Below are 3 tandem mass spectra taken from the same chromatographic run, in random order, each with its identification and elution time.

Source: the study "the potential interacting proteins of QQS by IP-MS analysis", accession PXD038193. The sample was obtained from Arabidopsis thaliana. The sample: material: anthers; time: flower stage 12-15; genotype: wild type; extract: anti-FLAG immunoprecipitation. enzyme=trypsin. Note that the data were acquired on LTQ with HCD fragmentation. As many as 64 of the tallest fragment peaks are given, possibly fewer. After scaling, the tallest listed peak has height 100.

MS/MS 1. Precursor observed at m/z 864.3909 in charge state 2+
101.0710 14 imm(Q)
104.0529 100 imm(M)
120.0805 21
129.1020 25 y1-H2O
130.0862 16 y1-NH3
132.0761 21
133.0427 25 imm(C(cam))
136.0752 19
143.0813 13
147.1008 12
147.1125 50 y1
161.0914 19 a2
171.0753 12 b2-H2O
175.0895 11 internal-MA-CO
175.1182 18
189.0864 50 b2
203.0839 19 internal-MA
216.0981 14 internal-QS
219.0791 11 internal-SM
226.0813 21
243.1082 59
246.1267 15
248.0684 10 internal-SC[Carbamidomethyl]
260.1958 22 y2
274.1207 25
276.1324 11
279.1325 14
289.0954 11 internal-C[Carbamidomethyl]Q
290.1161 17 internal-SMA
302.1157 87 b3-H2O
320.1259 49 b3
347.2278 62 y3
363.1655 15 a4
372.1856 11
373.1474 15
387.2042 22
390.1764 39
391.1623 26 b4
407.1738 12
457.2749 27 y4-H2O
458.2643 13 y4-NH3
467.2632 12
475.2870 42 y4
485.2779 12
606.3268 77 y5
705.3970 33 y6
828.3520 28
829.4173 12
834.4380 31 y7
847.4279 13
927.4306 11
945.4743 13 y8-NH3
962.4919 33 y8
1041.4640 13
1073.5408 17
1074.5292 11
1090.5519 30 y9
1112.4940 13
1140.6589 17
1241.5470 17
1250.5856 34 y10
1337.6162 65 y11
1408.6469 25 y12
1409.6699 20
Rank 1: TSMASC[Carbamidomethyl]QQEVMQSLK
P(correct): 99%
Retention time: 32.6 min

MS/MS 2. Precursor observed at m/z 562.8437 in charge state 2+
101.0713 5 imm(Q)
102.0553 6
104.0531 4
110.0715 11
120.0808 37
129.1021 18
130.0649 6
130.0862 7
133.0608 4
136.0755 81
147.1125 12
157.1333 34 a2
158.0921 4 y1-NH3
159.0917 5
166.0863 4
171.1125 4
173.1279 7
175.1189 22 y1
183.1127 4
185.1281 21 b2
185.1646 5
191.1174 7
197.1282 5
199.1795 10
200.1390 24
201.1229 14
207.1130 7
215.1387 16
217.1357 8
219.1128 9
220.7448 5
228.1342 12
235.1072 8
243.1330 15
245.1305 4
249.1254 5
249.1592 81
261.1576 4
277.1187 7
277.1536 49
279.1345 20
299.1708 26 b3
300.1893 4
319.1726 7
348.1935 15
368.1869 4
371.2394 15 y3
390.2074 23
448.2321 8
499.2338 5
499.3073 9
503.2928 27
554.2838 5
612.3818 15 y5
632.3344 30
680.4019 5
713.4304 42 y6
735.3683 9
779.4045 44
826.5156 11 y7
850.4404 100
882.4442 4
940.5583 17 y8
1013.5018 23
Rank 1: ALNITLQPVR
P(correct): 99%
Likely also present: IYAFEIASGR, charge 2, m/z 563.80; its peaks: 277.1536 (b2) | 319.1726 (y3) | 348.1935 (b3) | 390.2074 (y4) | 503.2928 (y5) | 632.3344 (y6) | 779.4045 (y7) | 850.4404 (y8) | 1013.5018 (y9)
Retention time: 35.8 min

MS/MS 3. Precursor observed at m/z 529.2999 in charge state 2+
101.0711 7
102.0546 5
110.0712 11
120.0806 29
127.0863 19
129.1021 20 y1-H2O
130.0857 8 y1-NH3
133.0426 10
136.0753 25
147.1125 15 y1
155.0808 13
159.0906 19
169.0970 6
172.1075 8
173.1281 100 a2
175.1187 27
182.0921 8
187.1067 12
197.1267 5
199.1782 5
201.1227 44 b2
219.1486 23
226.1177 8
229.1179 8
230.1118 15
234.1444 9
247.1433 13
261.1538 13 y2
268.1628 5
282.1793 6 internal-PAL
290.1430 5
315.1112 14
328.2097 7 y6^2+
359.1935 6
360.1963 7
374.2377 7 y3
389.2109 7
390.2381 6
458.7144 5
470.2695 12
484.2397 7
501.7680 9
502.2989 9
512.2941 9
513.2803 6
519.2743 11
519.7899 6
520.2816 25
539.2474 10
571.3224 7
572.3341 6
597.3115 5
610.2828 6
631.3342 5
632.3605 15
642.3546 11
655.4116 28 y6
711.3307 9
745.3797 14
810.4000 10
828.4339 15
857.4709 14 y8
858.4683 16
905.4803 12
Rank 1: SLSDPALINK
P(correct): 98%
Retention time: 22.0 min